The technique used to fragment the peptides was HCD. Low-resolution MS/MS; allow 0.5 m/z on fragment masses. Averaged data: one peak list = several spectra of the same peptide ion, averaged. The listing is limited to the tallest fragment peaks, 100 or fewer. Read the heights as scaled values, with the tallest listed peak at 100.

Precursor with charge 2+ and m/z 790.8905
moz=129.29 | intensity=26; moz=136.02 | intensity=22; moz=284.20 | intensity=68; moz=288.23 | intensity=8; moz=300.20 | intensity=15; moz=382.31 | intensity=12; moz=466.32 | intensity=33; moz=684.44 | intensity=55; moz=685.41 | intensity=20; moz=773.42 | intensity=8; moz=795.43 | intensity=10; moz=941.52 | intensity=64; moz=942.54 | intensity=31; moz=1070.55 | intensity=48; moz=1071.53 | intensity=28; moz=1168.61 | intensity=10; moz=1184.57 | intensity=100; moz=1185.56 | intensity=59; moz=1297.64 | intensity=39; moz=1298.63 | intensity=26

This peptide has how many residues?
Length: 13 residues.

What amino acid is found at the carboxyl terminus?
Arginine (R).

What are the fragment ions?
y3 466.32
y5 684.44
y7 941.52
y8 1070.55
y9 1184.57
y10 1297.64
b3 284.20
y6-H2O 795.43
imm. Y 136.02
y5 M+1 685.41
y7 M+1 942.54
y8 M+1 1071.53
y9 M+1 1185.56
y10 M+1 1298.63

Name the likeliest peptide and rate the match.
GLLLNEQESMYQR 99%

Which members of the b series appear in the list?
b3.

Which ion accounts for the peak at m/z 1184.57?
Ion: y9. m/z: 1184.57. Corresponds to the last 9 residues (NEQESMYQR), charge 1+.